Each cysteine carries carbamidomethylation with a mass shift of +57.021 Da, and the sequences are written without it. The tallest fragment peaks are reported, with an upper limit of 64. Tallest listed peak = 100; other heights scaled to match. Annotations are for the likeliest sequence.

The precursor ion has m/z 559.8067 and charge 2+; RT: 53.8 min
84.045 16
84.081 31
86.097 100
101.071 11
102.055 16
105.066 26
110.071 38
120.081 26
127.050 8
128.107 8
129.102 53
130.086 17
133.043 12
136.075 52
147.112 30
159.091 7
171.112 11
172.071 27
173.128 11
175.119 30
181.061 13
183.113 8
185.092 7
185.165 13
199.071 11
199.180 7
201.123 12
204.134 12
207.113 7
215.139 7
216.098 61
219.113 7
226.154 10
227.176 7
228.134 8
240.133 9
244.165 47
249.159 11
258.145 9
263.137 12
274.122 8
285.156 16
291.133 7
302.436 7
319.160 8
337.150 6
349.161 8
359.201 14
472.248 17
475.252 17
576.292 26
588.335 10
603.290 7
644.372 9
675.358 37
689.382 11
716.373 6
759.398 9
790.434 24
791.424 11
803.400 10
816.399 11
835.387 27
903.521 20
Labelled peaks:
  147.112 y1
  204.134 y2
  319.160 y3
  475.252 y5
  588.335 y6
  689.382 y7
  790.434 y8
  903.521 y9
  216.098 b2
  129.102 y1-18
  130.086 y1-17
  199.071 b2-17
  84.045 Q-17 immonium
  84.081 K-17 immonium
  86.097 L/I immonium
  101.071 Q immonium
Candidate: SQLTTLGVDGK
How sure: 0.99
Formula: C47H83N13O18
Mass error: +0.8 ppm
Intensity explained: 38%
Backbone bonds with an ion: 8 of 10
From protein: Apolipoprotein M (APOM, O95445)
Residues: 27-37
Residues the ladder does not order: S1-Q2, G7-V8

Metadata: Organism of origin: Homo sapiens. Recorded for this sample: material: wound fluid; clinical group: fingertip amputation wound; treatment: silicone finger cap. Cleavage enzyme: trypsin. Instrument used: Q Exactive HF.